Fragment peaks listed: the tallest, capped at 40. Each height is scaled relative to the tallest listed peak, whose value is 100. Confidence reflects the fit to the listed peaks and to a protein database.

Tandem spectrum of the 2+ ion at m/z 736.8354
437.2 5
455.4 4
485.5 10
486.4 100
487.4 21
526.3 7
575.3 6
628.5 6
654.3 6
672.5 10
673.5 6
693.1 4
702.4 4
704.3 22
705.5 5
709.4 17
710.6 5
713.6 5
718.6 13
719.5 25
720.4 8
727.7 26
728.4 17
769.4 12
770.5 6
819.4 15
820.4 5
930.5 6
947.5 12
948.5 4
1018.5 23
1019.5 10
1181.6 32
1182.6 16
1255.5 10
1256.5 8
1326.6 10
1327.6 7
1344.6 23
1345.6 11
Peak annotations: 437.2 -> b3-H2O, 455.4 -> b3, 526.3 -> b4, 575.3 -> y5, 628.5 -> b10++, 654.3 -> b5, 704.3 -> y6, 705.5 -> y6 M+1, 727.7 -> p-H2O++, 769.4 -> b6, 770.5 -> b6 M+1, 819.4 -> y7, 820.4 -> y7 M+1, 930.5 -> y8-NH3, 947.5 -> y8, 948.5 -> y8 M+1, 1018.5 -> y9, 1019.5 -> y9 M+1, 1181.6 -> y10, 1182.6 -> y10 M+1, 1255.5 -> b10, 1256.5 -> b10 M+1, 1326.6 -> b11, 1344.6 -> y11, 1345.6 -> y11 M+1
Rank 1: KYYAQDENNEAK
Confidence: near certain, 99%
Modifications: none | Calculated monoisotopic mass: 1471.6579 Da | Mass error: -1.1 ppm | Explained intensity: 54% | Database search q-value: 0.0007 | Precursor neutral mass: 1471.656 Da | Residues whose order the peaks leave open: N8-E10

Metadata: Proteolysis: trypsin. Run on LTQ Orbitrap Velos, fragmented with CID. The fragment scans are low resolution (about ±0.5 m/z).